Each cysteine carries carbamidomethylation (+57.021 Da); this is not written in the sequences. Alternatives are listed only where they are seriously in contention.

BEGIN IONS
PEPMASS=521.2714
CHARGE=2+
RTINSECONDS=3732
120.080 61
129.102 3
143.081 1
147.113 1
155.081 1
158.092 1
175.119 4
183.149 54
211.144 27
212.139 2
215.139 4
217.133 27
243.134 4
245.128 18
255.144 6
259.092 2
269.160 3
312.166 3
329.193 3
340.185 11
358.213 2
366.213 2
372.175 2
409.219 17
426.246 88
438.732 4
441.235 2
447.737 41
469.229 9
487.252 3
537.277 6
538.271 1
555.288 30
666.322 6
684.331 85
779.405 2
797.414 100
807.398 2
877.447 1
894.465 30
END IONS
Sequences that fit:
  FPLEEPGPR: secure
Modified residues: none
Monoisotopic mass: 1040.5291 Da
Error: -0.8 ppm
Explained intensity: 97%
Backbone bonds with an ion: 7 of 8
Stretches of unproven order: G7-P8
Ions assigned: 797.414 [y(7)] | 426.246 [y(4)] | 684.331 [y(6)] | 120.080 [F immonium] | 183.149 [int(PL-CO)] | 447.737 [y(8)++] | 555.288 [y(5)] | 894.465 [y(8)] | 217.133 [a(2)] | 211.144 [int(PL)] | 245.128 [b(2)] | 409.219 [y(4)-NH3] | 340.185 [int(PLE)] | 469.229 [int(PLEE)] | 666.322 [y(6)-H2O] | 537.277 [y(5)-H2O] | 255.144 [y(2)-NH3] | 243.134 [int(LE)] | 438.732 [y(8)-H2O++] | 175.119 [y(1)] | 215.139 [int(LE-CO)] | 487.252 [b(4)] | 329.193 [y(3)] | 312.166 [y(3)-NH3] | 259.092 [int(EE)] | 358.213 [b(3)] | 779.405 [y(7)-H2O] | 372.175 [int(LEE)] | 155.081 [int(PG)] | 158.092 [y(1)-NH3] | 877.447 [y(8)-NH3]

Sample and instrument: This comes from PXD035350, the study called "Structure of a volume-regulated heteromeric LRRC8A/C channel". Species listed for the study: Homo sapiens and Mus musculus. Protein cleavage by trypsin. Tandem mass spectra were obtained on Orbitrap Exploris 480.